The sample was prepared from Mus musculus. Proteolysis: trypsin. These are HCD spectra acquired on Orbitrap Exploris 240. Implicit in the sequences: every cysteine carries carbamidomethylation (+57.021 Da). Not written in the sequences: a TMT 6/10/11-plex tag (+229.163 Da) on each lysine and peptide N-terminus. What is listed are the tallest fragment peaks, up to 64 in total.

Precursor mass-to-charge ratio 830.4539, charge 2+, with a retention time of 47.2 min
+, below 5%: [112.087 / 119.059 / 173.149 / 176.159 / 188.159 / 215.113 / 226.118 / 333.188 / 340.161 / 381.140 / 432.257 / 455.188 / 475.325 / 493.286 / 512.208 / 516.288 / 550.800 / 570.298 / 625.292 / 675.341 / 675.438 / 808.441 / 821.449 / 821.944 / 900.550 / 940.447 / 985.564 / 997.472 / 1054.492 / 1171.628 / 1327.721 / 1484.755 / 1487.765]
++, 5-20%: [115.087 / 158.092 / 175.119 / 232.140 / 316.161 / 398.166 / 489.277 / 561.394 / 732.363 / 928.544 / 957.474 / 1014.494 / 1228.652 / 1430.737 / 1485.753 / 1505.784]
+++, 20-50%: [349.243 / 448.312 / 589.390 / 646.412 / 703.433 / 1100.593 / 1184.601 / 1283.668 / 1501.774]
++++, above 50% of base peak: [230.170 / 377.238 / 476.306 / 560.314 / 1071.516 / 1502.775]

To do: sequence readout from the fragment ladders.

Converting the precursor at m/z 830.4539 (2+) to neutral mass gives 1658.893 Da.

The y ions, taken from the C-terminus, build up from water plus a proton (19.018):
y1 175.119: +156.101 = R
y2 232.140: +57.021 = G
y3 333.188: +101.048 = T
y4 432.257: +99.069 = V
y5 489.277: +57.020 = G
y6 560.314: +71.037 = A
y7 675.341: +115.027 = D
y8 732.363: +57.022 = G
y10 957.474: +225.111 = tentatively P + Q, order unknown
y11 1014.494: +57.020 = G
y12 1071.516: +57.022 = G
y13 1184.601: +113.085 = L/I
y14 1283.668: +99.067 = V
Mass difference, last y ion to MH+: 376.23 = F with the terminal +229.16

b ions in order from the N-terminus, measured from a proton (1.007):
b1 377.238: +376.231 = F with the terminal +229.16
b2 476.306: +99.068 = V
b3 589.390: +113.084 = L/I
b4 646.412: +57.022 = G
b5 703.433: +57.021 = G
b7 928.544: +225.111 = tentatively P + Q, order unknown
b8 985.564: +57.020 = G
b9 1100.593: +115.029 = D
b10 1171.628: +71.035 = A
b11 1228.652: +57.024 = G
b12 1327.721: +99.069 = V
Gap between the last b ion and the whole peptide (MH+, less water): 314.17 = residues not identified by this step

Putting the steps together: FVLGG(225.111 Da)GDAGVTGR. This is not a full sequence. Read L as L or I.

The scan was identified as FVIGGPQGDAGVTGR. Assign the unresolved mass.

PQ accounts for the 225.111 gap (calc. 225.111).
Calculated mass 1658.894 Da; observed 1658.893 Da.

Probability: 99%
Fragment ions: immonium R-NH3 (112.087), y1-NH3 (158.092), y1 (175.119), y2-NH3 (215.113), PQ internal (226.118), tag ion (230.170), y2 (232.140), y3-NH3 (316.161), y3 (333.188), GGPQ internal (340.161), a1 (349.243), b1 (377.238), PQGD internal (398.166), y4 (432.257), a2 (448.312), b2 (476.306), y5 (489.277), y6 (560.314), a3 (561.394), b3 (589.390), b4 (646.412), y7 (675.341), a5 (675.438), b5 (703.433), y8 (732.363), precursor-H2O 2+ (821.449), precursor-NH3 2+ (821.944), a7 (900.550), b7 (928.544), y10-NH3 (940.447), y10 (957.474), b8 (985.564), y11-NH3 (997.472), y11 (1014.494), y12-NH3 (1054.492), y12 (1071.516), b9 (1100.593), b10 (1171.628), y13 (1184.601), b11 (1228.652), y14 (1283.668), b12 (1327.721)